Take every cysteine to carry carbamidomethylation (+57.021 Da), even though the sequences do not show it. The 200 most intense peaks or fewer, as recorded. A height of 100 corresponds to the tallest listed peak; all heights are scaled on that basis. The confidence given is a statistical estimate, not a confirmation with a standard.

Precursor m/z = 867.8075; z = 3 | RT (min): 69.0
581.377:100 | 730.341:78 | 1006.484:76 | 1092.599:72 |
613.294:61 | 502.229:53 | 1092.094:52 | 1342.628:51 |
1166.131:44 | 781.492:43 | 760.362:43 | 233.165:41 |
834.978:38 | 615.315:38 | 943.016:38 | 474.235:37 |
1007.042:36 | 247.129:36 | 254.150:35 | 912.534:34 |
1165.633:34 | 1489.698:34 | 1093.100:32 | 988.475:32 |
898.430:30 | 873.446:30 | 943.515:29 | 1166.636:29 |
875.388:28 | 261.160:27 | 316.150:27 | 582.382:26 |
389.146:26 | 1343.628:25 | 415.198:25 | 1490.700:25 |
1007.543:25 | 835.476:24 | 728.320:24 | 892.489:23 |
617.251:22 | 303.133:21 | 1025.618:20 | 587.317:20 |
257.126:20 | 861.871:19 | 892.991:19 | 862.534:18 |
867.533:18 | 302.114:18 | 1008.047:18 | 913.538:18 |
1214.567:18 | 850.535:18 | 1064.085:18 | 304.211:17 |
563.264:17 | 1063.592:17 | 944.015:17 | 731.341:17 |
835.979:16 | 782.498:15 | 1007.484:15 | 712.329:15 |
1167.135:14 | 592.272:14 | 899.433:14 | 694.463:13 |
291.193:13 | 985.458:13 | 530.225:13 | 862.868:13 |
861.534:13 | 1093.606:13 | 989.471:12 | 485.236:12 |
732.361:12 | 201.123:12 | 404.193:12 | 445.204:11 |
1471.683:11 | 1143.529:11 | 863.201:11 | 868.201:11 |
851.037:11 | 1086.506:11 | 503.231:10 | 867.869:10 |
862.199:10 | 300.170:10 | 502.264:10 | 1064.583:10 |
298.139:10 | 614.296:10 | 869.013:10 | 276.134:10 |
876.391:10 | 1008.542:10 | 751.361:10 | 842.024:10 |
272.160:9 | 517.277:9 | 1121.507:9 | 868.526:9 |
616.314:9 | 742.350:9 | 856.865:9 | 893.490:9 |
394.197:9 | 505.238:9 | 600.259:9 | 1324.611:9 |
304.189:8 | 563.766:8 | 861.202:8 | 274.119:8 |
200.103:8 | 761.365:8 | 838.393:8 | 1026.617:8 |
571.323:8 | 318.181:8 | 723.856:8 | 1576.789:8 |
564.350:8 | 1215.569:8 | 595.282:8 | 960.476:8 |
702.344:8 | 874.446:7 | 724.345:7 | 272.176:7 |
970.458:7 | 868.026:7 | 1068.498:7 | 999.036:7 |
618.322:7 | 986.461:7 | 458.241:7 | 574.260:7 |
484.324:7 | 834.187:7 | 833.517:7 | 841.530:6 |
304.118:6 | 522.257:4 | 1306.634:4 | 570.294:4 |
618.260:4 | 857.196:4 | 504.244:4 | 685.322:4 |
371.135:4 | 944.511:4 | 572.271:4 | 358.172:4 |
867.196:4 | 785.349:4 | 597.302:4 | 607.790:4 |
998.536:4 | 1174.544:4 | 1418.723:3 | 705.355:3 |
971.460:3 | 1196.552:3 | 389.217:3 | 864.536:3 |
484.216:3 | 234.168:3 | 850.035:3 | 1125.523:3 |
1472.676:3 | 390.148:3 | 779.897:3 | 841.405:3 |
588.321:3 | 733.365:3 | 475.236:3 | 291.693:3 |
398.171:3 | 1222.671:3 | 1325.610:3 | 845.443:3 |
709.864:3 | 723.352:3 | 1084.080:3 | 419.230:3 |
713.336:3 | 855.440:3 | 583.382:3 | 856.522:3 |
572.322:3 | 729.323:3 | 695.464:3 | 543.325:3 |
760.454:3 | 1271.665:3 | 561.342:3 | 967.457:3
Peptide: GTIFGLQTN[Deamidated]GRTESILMSLPPLVR 0.99
Formula: C115H193N31O35S | Calculated monoisotopic mass: 2600.3996 Da | Share of listed intensity explained: 38% | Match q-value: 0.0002 | Source protein: Oxygen-dependent coproporphyrinogen-III oxidase (hemF, P72848) | Position in protein: 288-311 | Organism: Synechocystis sp. | Residues whose order the peaks leave open: G1-I3, G10-S14, P21-R24
Interpreted peaks: 484.324 y4, 581.377 y5, 291.193 y5++, 694.463 y6, 781.492 y7, 912.534 y8, 1025.618 y9, 834.978 y15++, 892.489 y16++, 943.016 y17++, 1007.042 y18++, 1063.592 y19++, 1092.094 y20++, 1165.633 y21++, 272.160 b3, 419.230 b4, 732.361 b14++, 1576.789 b15, 845.443 b16++, 564.350 y5-NH3, 561.342 y10-NH3++, 998.536 y18-NH3++, 254.150 b3-H2O, 458.241 b5-H2O, 571.323 b6-H2O, 615.315 b12-H2O++, 723.352 b14-H2O++, 779.897 b15-H2O++, 318.181 IFG internal, 291.693 y5++ M+1, 572.322 b6-H2O M+1, 582.382 y5 M+1, 583.382 y5 M+2, 695.464 y6 M+1, 782.498 y7 M+1, 835.476 y15++ M+1, 835.979 y15++ M+2, 892.991 y16++ M+1, 893.490 y16++ M+2, 913.538 y8 M+1, 943.515 y17++ M+1, 944.015 y17++ M+2, 944.511 y17++ M+3, 999.036 y18-NH3++ M+1, 1007.543 y18++ M+1, 1008.047 y18++ M+2, 1008.542 y18++ M+3, 1026.617 y9 M+1, 1064.085 y19++ M+1, 1064.583 y19++ M+2, 1092.599 y20++ M+1, 1093.100 y20++ M+2, 1093.606 y20++ M+3, 1166.131 y21++ M+1, 1166.636 y21++ M+2, 1167.135 y21++ M+3

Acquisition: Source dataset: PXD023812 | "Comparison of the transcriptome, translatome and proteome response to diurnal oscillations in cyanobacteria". The origin of the sample is Synechocystis sp. PCC 6803 substr. GT-I. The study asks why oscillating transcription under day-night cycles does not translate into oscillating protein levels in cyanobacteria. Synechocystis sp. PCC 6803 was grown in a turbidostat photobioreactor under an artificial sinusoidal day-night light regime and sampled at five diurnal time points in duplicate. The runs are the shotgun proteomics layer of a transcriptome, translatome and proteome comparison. Conditions of this sample: strain: PCC 6803 substrain GT-I; material: cells; medium: BG-11; setting: turbidostat photobioreactor, artificial day-night light regime, 7% CO2. Peptides were generated by digestion with trypsin. Fragment spectra were generated by HCD and measured on Q Exactive HF.